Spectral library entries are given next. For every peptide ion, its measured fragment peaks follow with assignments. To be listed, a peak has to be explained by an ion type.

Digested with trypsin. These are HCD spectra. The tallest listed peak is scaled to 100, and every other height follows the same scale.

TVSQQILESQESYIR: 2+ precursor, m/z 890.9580
* [136.076, 14] <imm. Y>
* [173.129, 55] <a2>
* [175.120, 32] <y1>
* [201.124, 32] <b2>
* [216.099, 28] <internal SQ>
* [242.151, 6] <internal QI>
* [257.126, 8] <internal QQ>
* [288.205, 7] <y2>
* [344.158, 29] <internal SQQ>
* [398.205, 6] <b4-18>
* [457.242, 10] <internal SQQI>
* [526.265, 7] <b5-18>
* [538.301, 15] <y4>
* [544.276, 11] <b5>
* [667.346, 11] <y5>
* [795.405, 12] <y6>
* [882.435, 52] <y7>
* [993.467, 6] <y8-18>
* [994.457, 6] <y8-17>
* [1011.478, 60] <y8>
* [1124.563, 100] <y9>
* [1237.649, 51] <y10>
* [1348.683, 9] <y11-17>
* [1365.708, 25] <y11>
* [1580.802, 15] <y13>
How sure: secure

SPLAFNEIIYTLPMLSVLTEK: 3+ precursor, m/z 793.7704
* [120.081, 70] <imm. F>
* [129.103, 30] <y1-18>
* [130.086, 15] <y1-17>
* [136.076, 100] <imm. Y>
* [147.114, 27] <y1>
* [173.130, 12] <internal LS-28>
* [183.150, 24] <internal PL-28>
* [199.181, 11] <internal II-28>
* [201.106, 11] <internal PM-28>
* [201.125, 10] <internal LS>
* [211.144, 17] <internal PL>
* [215.140, 33] <internal TL>
* [227.177, 11] <internal II>
* [229.101, 12] <internal PM>
* [243.134, 29] <internal EI>
* [377.204, 12] <y3>
* [490.290, 14] <y4>
* [509.283, 17] <y9^2>
* [528.288, 13] <internal PMLSV>
* [676.400, 15] <y6>
* [759.369, 34] <b7>
* [789.482, 20] <y7>
* [855.441, 15] <b8-17>
* [872.455, 47] <b8>
* [920.521, 17] <y8>
* [968.505, 12] <b9-17>
* [985.539, 24] <b9>
* [1017.567, 89] <y9>
How sure: secure

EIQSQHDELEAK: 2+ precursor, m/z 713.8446
* [110.072, 28] <imm. H>
* [129.103, 82] <y1-18>
* [130.087, 36] <y1-17>
* [147.113, 65] <y1>
* [200.140, 22] <y2-18>
* [215.140, 100] <a2>
* [218.151, 75] <y2>
* [225.125, 25] <b2-18>
* [243.134, 17] <b2>
* [329.183, 16] <y3-18>
* [347.194, 12] <y3>
* [353.186, 24] <b3-18>
* [460.280, 14] <y4>
* [583.776, 17] <y10-18^2>
* [584.273, 37] <y10-17^2>
* [589.324, 15] <y5>
* [704.347, 31] <y6>
* [705.340, 28] <p-17^2>
* [821.349, 11] <b7-17>
* [838.364, 12] <b7>
* [841.410, 44] <y7>
* [949.406, 23] <b8-18>
* [950.393, 21] <b8-17>
* [952.431, 13] <y8-17>
* [967.417, 25] <b8>
* [969.468, 14] <y8>
* [1056.499, 50] <y9>
* [1080.496, 14] <b9>
* [1167.541, 20] <y10-17>
* [1184.564, 16] <y10>
* [1191.533, 13] <b10-18>
* [1209.546, 13] <b10>
How sure: secure

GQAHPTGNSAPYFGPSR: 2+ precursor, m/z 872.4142
* [110.072, 57] <imm. H>
* [175.120, 4] <y1>
* [181.109, 15] <internal AH-28>
* [186.088, 9] <b2>
* [200.104, 3] <internal QA>
* [209.104, 7] <internal AH>
* [235.120, 9] <internal HP>
* [257.125, 6] <b3>
* [366.190, 32] <a4>
* [394.185, 37] <b4>
* [399.200, 2] <y4-17>
* [416.227, 5] <y4>
* [563.295, 3] <y5>
* [675.829, 5] <y13^2>
* [735.352, 7] <y14-18^2>
* [744.354, 7] <y14^2>
* [806.385, 3] <y7-17>
* [823.413, 14] <y7>
* [863.412, 3] <p-18^2>
* [863.907, 4] <p-17^2>
* [894.447, 5] <y8>
* [921.421, 3] <b10>
* [981.483, 5] <y9>
* [1095.523, 3] <y10>
* [1152.548, 10] <y11>
* [1235.589, 3] <y12-18>
* [1236.577, 2] <y12-17>
* [1253.596, 11] <y12>
* [1332.639, 5] <y13-18>
* [1333.632, 8] <y13-17>
* [1350.649, 100] <y13>
* [1487.718, 3] <y14>
How sure: secure

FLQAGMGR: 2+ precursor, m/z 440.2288
* [120.081, 100] <imm. F>
* [158.093, 6] <y1-17>
* [175.120, 19] <y1>
* [215.114, 5] <y2-17>
* [232.142, 10] <y2>
* [233.166, 41] <a2>
* [242.151, 4] <internal LQ>
* [261.162, 6] <b2>
* [420.204, 17] <y4>
* [491.242, 32] <y5>
* [602.274, 17] <y6-17>
* [619.300, 42] <y6>
* [732.386, 9] <y7>
How sure: secure

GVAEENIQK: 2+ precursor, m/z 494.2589
* [129.103, 100] <a2>
* [130.087, 9] <y1-17>
* [147.113, 12] <y1>
* [157.098, 27] <b2>
* [173.093, 12] <internal AE-28>
* [201.088, 10] <internal AE>
* [228.135, 7] <b3>
* [244.094, 4] <internal EN>
* [257.162, 4] <y2-18>
* [258.146, 11] <y2-17>
* [275.174, 7] <y2>
* [388.257, 4] <y3>
* [444.176, 5] <internal AEEN>
* [502.304, 5] <y4>
* [631.342, 12] <y5>
* [760.383, 9] <y6>
* [831.424, 24] <y7>
How sure: secure